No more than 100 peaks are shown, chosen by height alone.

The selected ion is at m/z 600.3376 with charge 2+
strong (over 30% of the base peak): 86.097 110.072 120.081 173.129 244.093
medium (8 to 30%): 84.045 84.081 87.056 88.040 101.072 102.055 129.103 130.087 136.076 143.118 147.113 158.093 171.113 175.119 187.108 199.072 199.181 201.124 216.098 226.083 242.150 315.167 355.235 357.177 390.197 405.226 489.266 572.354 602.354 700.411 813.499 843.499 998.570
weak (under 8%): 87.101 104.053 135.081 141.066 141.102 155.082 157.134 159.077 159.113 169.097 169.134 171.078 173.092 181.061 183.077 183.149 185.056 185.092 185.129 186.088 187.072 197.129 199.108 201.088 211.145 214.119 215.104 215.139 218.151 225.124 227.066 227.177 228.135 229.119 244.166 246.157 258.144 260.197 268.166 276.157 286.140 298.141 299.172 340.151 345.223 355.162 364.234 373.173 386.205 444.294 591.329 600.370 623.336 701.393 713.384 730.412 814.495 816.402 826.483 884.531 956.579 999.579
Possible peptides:
- NEIIQLVNEK (99%)
PTMs: none
Calculated monoisotopic mass: 1198.6558 Da
Precursor error: +4.1 ppm
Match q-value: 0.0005
From protein: Histone-lysine N-methyltransferase met-2 (met-2, P34544)
Protein positions: 378-387
Precursor neutral mass: 1198.661 Da
Residues the ladder does not order: N1-E2
Labelled peaks: 86.097: imm L/I; 244.093: b2; 216.098: a2; 129.103: y1-H2O; 147.113: y1; 102.055: imm E; 390.197: y3; 84.081: imm K-NH3; 357.177: b3; 87.056: a1; 130.087: y1-NH3; 355.235: IIQ internal; 226.083: b2-H2O; 84.045: imm E-H2O; 843.499: y7; 489.266: y4; 101.072: imm Q; 602.354: y5; 713.384: y6-NH3; 258.144: y2-H2O; 373.173: y3-NH3; 956.579: y8; 591.329: prec-H2O++; 730.412: y6; 87.101: imm L/I isotope; 276.157: y2; 227.066: b2-NH3; 340.151: b3-NH3
Looks chimeric with: SLNALQQVVAR, charge 2, m/z 599.85; its peaks: 175.119: y1; 201.124: b2; 246.157: y2; 315.167: b3; 345.223: y3; 386.205: b4; 444.294: y4; 572.354: y5; 700.411: y6; 813.499: y7; 884.531: y8; 998.570: y9

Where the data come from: Species in the dataset: Caenorhabditis elegans and Homo sapiens. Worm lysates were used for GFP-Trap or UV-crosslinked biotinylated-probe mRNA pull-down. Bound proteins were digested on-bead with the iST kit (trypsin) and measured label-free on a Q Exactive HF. The protein sample was treated with trypsin for digestion. Mass spectrometer Q Exactive HF, fragmentation HCD.